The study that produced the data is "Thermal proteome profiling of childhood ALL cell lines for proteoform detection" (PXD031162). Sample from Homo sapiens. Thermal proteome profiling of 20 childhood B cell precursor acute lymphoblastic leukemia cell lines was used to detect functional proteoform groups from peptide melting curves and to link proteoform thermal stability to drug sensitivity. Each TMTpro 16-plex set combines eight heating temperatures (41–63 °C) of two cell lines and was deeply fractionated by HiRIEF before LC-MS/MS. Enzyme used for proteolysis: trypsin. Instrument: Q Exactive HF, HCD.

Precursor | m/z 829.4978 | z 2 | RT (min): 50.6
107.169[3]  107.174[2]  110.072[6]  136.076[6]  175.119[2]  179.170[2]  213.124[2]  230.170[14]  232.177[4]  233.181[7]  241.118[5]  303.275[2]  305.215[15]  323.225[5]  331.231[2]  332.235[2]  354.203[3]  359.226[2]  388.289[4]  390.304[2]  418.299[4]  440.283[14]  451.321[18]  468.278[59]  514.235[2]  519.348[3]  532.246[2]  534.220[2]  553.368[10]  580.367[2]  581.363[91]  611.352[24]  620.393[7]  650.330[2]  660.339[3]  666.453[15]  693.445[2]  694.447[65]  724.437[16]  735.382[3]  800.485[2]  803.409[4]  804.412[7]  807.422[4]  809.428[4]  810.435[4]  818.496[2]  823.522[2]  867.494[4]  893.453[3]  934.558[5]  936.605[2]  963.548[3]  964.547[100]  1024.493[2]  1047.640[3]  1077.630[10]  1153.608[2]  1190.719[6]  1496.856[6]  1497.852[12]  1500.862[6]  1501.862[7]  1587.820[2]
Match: (tmtpro)-YLIPE(me)LC(cam)K(tmtpro) - 0.90
Modifications: a TMTpro tag on the N-terminus, methylation on E5, carbamidomethylation on C7 and a TMTpro tag on K8 | Elemental formula: C65[13C]14H130N12[15N]4O19S | Precursor error: +2.4 ppm | Explained intensity: 74% | From protein: Methylthioribulose-1-phosphate dehydratase (APIP, Q96GX9) | Organism: Homo sapiens
Explained peaks: 136.076: Imm-Y, 213.124: PE(me)-CO internal, 241.118: PE(me) internal, 305.215: tag ion, 354.203: IPE(me) internal, 440.283: a1, 451.321: y1, 468.278: b1, 514.235: PE(me)LC(cam) internal, 553.368: a2, 581.363: b2, 611.352: y2, 666.453: a3, 694.447: b3, 724.437: y3, 867.494: y4, 934.558: b5, 964.547: y5, 1047.640: b6, 1077.630: y6, 1190.719: y7